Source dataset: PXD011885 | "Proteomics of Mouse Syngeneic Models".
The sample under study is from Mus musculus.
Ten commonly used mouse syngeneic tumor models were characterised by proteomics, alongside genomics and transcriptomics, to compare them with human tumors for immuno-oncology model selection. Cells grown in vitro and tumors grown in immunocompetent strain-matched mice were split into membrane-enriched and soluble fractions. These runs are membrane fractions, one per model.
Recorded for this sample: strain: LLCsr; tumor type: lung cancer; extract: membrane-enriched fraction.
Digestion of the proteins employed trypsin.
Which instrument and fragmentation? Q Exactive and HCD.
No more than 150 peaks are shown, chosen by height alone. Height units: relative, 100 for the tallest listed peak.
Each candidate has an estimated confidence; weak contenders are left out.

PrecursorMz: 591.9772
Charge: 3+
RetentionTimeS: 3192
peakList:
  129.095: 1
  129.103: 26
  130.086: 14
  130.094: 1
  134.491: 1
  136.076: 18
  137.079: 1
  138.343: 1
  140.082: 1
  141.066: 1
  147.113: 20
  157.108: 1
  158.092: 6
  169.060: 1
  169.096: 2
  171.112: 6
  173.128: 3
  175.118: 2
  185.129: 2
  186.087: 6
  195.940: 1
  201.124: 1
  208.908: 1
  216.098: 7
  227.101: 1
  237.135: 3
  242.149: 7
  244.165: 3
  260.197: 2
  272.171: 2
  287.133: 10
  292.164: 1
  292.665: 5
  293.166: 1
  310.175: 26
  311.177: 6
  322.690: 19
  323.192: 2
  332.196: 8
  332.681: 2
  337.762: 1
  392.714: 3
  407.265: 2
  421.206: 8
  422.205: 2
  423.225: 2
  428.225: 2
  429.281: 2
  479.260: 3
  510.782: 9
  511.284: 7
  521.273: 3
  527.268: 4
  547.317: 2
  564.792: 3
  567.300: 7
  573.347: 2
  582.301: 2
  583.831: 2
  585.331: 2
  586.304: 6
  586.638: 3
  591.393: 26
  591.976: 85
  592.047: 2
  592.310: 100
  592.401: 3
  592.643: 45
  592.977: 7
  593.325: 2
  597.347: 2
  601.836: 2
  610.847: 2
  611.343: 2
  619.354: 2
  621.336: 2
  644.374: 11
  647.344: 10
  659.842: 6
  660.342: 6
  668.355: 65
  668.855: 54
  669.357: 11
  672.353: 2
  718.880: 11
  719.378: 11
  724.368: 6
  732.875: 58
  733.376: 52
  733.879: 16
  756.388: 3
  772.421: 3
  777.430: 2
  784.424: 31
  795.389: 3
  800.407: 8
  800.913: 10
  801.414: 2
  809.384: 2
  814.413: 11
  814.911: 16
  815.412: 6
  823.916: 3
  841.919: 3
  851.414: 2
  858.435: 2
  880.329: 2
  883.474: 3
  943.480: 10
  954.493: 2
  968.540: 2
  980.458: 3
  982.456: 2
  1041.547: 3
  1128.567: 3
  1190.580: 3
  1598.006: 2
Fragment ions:
m/z 129.10: y1-H2O
m/z 130.09: y1-NH3
m/z 136.08: Y immonium
m/z 137.08: Y immonium 13C
m/z 147.11: y1
m/z 173.13: int. VT-CO
m/z 201.12: int. VT
m/z 227.10: int. PE
m/z 292.16: y2-H2O
m/z 292.67: b5++
m/z 293.17: b5++ 13C
m/z 310.18: y2
m/z 311.18: y2 13C
m/z 332.68: b6-NH3++
m/z 421.21: y3-H2O
m/z 422.21: y3-H2O 13C
m/z 428.23: b4
m/z 510.78: b9++
m/z 511.28: b9++ 13C
m/z 567.30: b5-NH3
m/z 586.30: parent-NH3+++
m/z 586.64: parent-NH3+++ 13C
m/z 591.98: parent+++
m/z 592.31: parent+++ 13C
m/z 592.64: parent+++ 13C2
m/z 592.98: parent+++ 13C3
m/z 601.84: b11-H2O++
m/z 610.85: b11++
m/z 611.34: b11++ 13C
m/z 659.84: b12-NH3++
m/z 660.34: b12-NH3++ 13C
m/z 668.36: b12++
m/z 668.86: b12++ 13C
m/z 669.36: b12++ 13C2
m/z 724.37: b13-NH3++
m/z 732.88: b13++
m/z 733.38: b13++ 13C
m/z 733.88: b13++ 13C2
m/z 777.43: b7-NH3
m/z 800.41: y14-H2O++
m/z 800.91: y14-H2O++ 13C
m/z 801.41: y14-H2O++ 13C2
m/z 814.41: b14++
m/z 814.91: b14++ 13C
m/z 815.41: b14++ 13C2
m/z 980.46: y8
m/z 1190.58: y10
What it could be:
#1 RSPSRPLPEVTDEYK 99%
Modified residues: none
Elemental formula: C77H124N22O26
Monoisotopic mass: 1772.9057 Da
Cleavages seen: 8 of 14
From protein: Lupus La protein homolog (Ssb, P32067)
Location: 91-105
Organism: Mus musculus
Order taken from the database: R1-S4, P6-L7, P8-E9, V10-T11